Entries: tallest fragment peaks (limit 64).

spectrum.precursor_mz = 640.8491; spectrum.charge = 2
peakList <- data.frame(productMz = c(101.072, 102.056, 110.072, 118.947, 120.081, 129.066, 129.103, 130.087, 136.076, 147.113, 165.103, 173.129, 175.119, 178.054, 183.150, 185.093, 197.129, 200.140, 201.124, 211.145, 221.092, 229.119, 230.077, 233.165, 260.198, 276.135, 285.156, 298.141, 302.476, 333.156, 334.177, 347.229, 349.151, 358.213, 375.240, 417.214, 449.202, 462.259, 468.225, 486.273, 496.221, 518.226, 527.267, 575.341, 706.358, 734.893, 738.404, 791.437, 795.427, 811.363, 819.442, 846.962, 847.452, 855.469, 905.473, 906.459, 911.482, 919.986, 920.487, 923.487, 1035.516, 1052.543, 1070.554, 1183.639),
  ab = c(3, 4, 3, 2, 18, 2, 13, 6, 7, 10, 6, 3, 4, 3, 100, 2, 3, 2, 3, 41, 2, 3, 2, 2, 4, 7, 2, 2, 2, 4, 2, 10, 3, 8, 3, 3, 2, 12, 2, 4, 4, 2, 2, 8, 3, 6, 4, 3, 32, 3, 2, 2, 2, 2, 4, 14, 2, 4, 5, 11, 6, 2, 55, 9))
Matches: {"PIFQGYIDSLK": 0.99}
PTMs: none
Molecular formula: C61H93N13O17
Monoisotopic mass: 1279.6812 Da
Error: +1.9 ppm
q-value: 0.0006
Organism: Homo sapiens
Residues the ladder does not order: none
Peak annotations:
147.113  y1
260.198  y2
347.229  y3
462.259  y4
575.341  y5
738.404  y6
795.427  y7
923.487  y8
1070.554  y9
1183.639  y10
211.145  b2
358.213  b3
486.273  b4
706.358  b6
819.442  b7
129.103  y1-H2O
130.087  y1-NH3
905.473  y8-H2O
906.459  y8-NH3
1052.543  y9-H2O
527.267  y9-NH3++
183.150  a2
173.129  internal SL-CO
201.124  internal SL
221.092  internal GY
229.119  internal ID
276.135  internal FQ
333.156  internal FQG
334.177  internal GYI
349.151  internal QGY
449.202  internal GYID
496.221  internal FQGY
101.072  Imm-Q
120.081  Imm-F
136.076  Imm-Y

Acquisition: Species sampled: Homo sapiens. Sample details: material: skin epidermis. Protein digestion was performed with trypsin. Data were collected with HCD fragmentation on Q Exactive.